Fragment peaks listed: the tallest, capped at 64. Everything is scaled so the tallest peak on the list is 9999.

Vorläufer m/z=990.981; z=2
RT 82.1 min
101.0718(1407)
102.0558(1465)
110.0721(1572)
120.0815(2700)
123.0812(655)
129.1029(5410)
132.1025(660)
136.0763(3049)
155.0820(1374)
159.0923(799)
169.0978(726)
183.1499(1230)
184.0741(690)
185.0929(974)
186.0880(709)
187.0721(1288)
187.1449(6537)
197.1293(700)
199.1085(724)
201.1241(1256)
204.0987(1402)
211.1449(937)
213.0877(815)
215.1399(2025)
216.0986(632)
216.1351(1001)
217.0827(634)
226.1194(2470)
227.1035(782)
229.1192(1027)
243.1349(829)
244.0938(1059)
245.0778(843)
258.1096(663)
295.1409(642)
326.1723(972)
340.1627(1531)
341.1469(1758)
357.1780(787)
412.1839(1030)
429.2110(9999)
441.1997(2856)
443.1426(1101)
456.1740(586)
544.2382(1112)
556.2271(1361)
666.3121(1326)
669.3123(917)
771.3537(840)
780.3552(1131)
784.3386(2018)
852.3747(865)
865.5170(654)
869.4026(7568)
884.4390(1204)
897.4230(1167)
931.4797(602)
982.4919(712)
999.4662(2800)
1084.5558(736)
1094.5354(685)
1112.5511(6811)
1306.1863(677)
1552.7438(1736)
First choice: SKPDDDILDIPLDDPGANA
Estimated confidence: fairly high
PTMs: none
Elemental formula: C84H133N21O34
Share of listed intensity explained: 52%
Cleavages seen: 8 of 18
Source protein: Neurogranin (Nrgn, P60761)
Residues: 10-28
What each peak is:
101.0718(1407) (?)
102.0558(1465) (?)
110.0721(1572) (?)
120.0815(2700) (?)
123.0812(655) (?)
129.1029(5410) (?)
132.1025(660) (?)
136.0763(3049) (?)
155.0820(1374) (?)
159.0923(799) (?)
169.0978(726) (?)
183.1499(1230) (?)
184.0741(690) (?)
185.0929(974) (?)
186.0880(709) (y2-18)
187.0721(1288) (y2-17)
187.1449(6537) (?)
197.1293(700) (?)
199.1085(724) (b2-17)
201.1241(1256) (?)
204.0987(1402) (y2)
211.1449(937) (?)
213.0877(815) (?)
215.1399(2025) (?)
216.0986(632) (?)
216.1351(1001) (b2)
217.0827(634) (?)
226.1194(2470) (internal PGA)
227.1035(782) (?)
229.1192(1027) (?)
243.1349(829) (?)
244.0938(1059) (?)
245.0778(843) (?)
258.1096(663) (y3-17)
295.1409(642) (?)
326.1723(972) (internal DIP)
340.1627(1531) (internal PGAN)
341.1469(1758) (internal DPGA)
357.1780(787) (?)
412.1839(1030) (y5-17)
429.2110(9999) (y5)
441.1997(2856) (internal PLDD)
443.1426(1101) (internal PDDD)
456.1740(586) (?)
544.2382(1112) (y6)
556.2271(1361) (internal PDDDI)
666.3121(1326) (?)
669.3123(917) (internal PDDDIL)
771.3537(840) (b7)
780.3552(1131) (?)
784.3386(2018) (?)
852.3747(865) (y9-17)
865.5170(654) (?)
869.4026(7568) (y9)
884.4390(1204) (b8)
897.4230(1167) (?)
931.4797(602) (?)
982.4919(712) (y10)
999.4662(2800) (b9)
1084.5558(736) (a10)
1094.5354(685) (b10-18)
1112.5511(6811) (b10)
1306.1863(677) (?)
1552.7438(1736) (b14)

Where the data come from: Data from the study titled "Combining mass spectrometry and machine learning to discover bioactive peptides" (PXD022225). Sample species: Mus musculus. The sample: material: brain; strain: C57BL/KS; genotype: Lepr db/+; health: lean control; time: age 15 weeks. Note that the peptides were measured with no protease digestion. Fragmentation used: HCD.